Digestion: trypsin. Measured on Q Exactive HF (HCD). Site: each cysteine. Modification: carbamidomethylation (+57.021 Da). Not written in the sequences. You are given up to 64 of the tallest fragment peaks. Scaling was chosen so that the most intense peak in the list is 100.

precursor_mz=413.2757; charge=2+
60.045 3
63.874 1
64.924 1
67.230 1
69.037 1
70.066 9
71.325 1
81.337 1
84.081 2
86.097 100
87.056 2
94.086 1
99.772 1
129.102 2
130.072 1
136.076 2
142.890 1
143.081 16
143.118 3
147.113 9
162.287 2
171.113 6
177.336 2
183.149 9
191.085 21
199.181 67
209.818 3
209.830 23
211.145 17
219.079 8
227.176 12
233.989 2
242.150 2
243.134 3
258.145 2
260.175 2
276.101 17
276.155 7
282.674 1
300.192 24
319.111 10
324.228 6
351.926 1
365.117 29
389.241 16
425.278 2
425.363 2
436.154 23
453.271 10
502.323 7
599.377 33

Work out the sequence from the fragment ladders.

The 2+ precursor at m/z 413.2757 corresponds to a neutral mass of 824.537 Da.

The y-ion series, read from the C-terminus, with a start of 19.018 (water plus a proton):
y1 147.113: +128.095 = K
y2 276.155: +129.042 = E
y3 389.241: +113.086 = L/I
y4 502.323: +113.082 = L/I
y5 599.377: +97.054 = P
Final y -> MH+: 226.17 = possibly L/I + L/I

b ladder (N-terminus first), start = proton (1.007):
b2 227.176: +226.169 = possibly L/I + L/I
b3 324.228: +97.052 = P

That gives <gap 226.169>PLLEK; these steps do not settle the rest. Leu and Ile weigh the same, so both are written L.

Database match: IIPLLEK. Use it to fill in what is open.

226.169 = II (calculated 226.168)
Calculated mass 824.537 Da; observed 824.537 Da.

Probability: 0.99
Ion assignments:
70.066 immonium P
84.081 immonium K-NH3
86.097 immonium L/I
129.102 y1-H2O
147.113 y1
183.149 int IP-CO
199.181 a2
211.145 int IP
227.176 b2
243.134 int LE
258.145 y2-H2O
276.155 y2
300.192 y5^2+
324.228 b3
389.241 y3
453.271 int PLLE
502.323 y4
599.377 y5